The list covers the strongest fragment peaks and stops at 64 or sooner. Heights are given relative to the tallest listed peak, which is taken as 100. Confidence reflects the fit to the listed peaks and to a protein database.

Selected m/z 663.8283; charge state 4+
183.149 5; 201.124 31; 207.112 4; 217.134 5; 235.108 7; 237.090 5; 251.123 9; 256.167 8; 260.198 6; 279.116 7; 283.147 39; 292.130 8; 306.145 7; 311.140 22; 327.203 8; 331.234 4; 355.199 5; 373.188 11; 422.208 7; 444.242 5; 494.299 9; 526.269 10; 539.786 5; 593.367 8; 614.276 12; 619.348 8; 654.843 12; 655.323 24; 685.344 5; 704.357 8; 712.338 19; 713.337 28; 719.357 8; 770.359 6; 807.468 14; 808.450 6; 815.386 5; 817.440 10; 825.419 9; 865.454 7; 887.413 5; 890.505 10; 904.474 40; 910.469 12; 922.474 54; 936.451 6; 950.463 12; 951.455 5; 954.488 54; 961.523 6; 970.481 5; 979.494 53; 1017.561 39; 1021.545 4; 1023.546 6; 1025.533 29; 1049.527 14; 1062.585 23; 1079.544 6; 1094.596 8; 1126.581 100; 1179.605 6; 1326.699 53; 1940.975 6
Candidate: YQGQHVPGSPFQFTVGPLGEGGAH[Carbamidomethyl]K (prob. 0.65) or YQGQHVPGSPFQFTVGPLGEGGAHK[Carbamidomethyl] (prob. 0.05) or something unlisted (prob. 0.30)
Localization is not certain.
Neutral mass: 2651.284 Da
Interpreted peaks for the leading candidate: {"526.269": "y5", "655.323": "y6", "712.338": "y7", "825.419": "y8", "922.474": "y9", "979.494": "y10", "539.786": "y11^2+", "1179.605": "y12", "1326.699": "y13", "970.481": "y19^2+", "292.130": "b2", "614.276": "b5", "713.337": "b6", "1940.975": "b18", "904.474": "y9-H2O", "654.843": "y13-H2O^2+", "719.357": "y14-NH3^2+", "1079.544": "y21-H2O^2+", "685.344": "a6", "355.199": "internal TVGP", "373.188": "internal PFQ"}

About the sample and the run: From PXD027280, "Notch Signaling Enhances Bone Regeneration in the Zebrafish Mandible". This one is from Danio rerio. Recorded for this sample: material: regenerating mandible tissue. Proteins were subjected to digestion with trypsin. These spectra were measured on Q Exactive HF. Fragment peaks have been charge-reduced to 1+ wherever their charge could be determined.